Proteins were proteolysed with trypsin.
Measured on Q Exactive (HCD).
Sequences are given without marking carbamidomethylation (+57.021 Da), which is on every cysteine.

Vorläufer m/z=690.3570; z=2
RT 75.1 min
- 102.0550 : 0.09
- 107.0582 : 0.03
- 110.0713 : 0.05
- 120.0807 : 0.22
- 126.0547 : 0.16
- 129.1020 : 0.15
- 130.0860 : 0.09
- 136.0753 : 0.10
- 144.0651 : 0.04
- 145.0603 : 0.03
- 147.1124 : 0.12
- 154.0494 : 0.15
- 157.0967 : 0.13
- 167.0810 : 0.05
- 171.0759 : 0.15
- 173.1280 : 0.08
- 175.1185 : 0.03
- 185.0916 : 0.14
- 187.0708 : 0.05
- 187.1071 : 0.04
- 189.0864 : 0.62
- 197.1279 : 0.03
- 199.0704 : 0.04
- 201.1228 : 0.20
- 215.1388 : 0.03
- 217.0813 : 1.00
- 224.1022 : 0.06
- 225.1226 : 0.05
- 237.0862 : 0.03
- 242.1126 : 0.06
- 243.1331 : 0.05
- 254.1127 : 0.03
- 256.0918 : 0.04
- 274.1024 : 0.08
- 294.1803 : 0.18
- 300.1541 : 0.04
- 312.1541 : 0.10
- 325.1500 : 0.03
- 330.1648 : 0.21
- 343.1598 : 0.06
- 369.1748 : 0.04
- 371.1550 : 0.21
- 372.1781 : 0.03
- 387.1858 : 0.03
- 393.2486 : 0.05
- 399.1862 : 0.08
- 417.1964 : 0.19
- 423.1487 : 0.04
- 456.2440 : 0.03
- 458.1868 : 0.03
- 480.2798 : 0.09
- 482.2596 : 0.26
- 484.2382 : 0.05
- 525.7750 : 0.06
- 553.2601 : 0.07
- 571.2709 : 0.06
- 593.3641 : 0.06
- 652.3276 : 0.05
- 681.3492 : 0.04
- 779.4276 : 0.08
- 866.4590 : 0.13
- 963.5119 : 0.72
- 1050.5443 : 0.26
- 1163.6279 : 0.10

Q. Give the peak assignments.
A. 147.1124 = y1 +K, 294.1803 = y2 +F, 393.2486 = y3 +V, 480.2798 = y4 +S, 593.3641 = y5 +L, 779.4276 = y7 +GE, 866.4590 = y8 +S, 963.5119 = y9 +P, 482.2596 = y9^2, 1050.5443 = y10 +S, 525.7750 = y10^2, 1163.6279 = y11 +L, 217.0813 = b2 +SE, 330.1648 = b3 +L, 417.1964 = b4 +S, 129.1020 = y1-H2O, 130.0860 = y1-NH3, 199.0704 = b2-H2O, 312.1541 = b3-H2O, 399.1862 = b4-H2O, 189.0864 = a2, 681.3492 = p-H2O^2, 145.0603 = int(SG), 157.0967 = int(SP-CO), 167.0810 = int(SP-H2O), 173.1280 = int(LS-CO), 185.0916 = int(SP), 187.0708 = int(GE), 187.1071 = int(SV), 201.1228 = int(LS), 215.1388 = int(EL-CO), 224.1022 = int(PSG-H2O), 225.1226 = int(EL-H2O), 242.1126 = int(PSG), 243.1331 = int(EL), 256.0918 = int(SGE-H2O), 274.1024 = int(SGE), 300.1541 = int(GEL), 371.1550 = int(PSGE), 387.1858 = int(SGEL), 484.2382 = int(PSGEL), 571.2709 = int(PSGELS), 102.0550 = immonium E, 120.0807 = immonium F

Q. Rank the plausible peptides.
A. SELSPSGELSVFK
Confidence: 99%

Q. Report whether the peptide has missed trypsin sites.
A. No missed sites.